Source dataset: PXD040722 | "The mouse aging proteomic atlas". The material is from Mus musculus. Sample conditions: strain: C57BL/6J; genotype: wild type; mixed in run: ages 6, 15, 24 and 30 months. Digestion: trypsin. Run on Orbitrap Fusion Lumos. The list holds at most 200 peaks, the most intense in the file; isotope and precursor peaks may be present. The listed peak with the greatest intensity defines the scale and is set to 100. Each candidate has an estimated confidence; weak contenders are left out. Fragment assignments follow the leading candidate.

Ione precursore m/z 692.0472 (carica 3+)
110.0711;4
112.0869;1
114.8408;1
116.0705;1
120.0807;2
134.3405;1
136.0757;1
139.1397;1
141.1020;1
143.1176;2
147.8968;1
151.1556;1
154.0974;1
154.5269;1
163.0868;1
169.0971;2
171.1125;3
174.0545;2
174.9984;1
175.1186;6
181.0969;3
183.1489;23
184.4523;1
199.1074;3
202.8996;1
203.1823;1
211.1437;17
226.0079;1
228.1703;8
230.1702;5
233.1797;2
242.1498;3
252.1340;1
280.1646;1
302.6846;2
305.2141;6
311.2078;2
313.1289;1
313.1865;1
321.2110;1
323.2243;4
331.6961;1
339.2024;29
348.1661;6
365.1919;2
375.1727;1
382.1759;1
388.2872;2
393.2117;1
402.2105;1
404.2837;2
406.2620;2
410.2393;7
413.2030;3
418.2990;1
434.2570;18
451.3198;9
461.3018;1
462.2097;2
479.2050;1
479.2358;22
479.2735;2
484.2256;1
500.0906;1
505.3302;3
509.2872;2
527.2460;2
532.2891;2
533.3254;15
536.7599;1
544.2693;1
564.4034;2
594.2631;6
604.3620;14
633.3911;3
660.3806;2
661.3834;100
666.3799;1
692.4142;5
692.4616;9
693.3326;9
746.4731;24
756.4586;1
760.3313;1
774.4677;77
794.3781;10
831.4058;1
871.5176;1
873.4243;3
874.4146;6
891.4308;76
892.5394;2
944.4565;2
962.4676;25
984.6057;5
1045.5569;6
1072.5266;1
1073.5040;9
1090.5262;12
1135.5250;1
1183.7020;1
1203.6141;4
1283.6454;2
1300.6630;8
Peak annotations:
  112.0869 imm(R-17)
  141.1020 internal-AP-28
  143.1176 internal-VA-28
  169.0971 internal-AP
  171.1125 internal-VA
  175.1186 y1
  181.0969 internal-PT-18
  183.1489 internal-IP-28
  199.1074 internal-PT
  211.1437 internal-IP
  242.1498 internal-LQ
  305.2141 whole tag
  313.1865 internal-LQA
  339.2024 internal-PLQ
  348.1661 y2-17
  365.1919 y2
  406.2620 a1
  410.2393 internal-PLQA
  413.2030 internal-PTVD
  434.2570 b1
  462.2097 y3-17
  479.2358 y3
  505.3302 a2
  527.2460 internal-PTVDN
  533.3254 b2
  536.7599 y9-18^2
  594.2631 y4
  604.3620 b3
  633.3911 a4
  661.3834 b4
  746.4731 a5
  756.4586 b5-18
  774.4677 b5
  794.3781 y6
  871.5176 b6
  873.4243 y7-18
  891.4308 y7
  944.4565 y8-18
  962.4676 y8
  984.6057 b7
  1073.5040 y9-17
  1090.5262 y9
  1183.7020 b9
  1203.6141 y10
  1283.6454 y11-17
  1300.6630 y11
Matches:
  (tmtpro)-EVAGIPLQAPTVDNW(kyn)R, 0.90
Calculated monoisotopic mass: 2073.1179 Da
Intensity explained: 81%
Bonds covered: 14 of 15
Order not fixed by the main ion series: T11-V12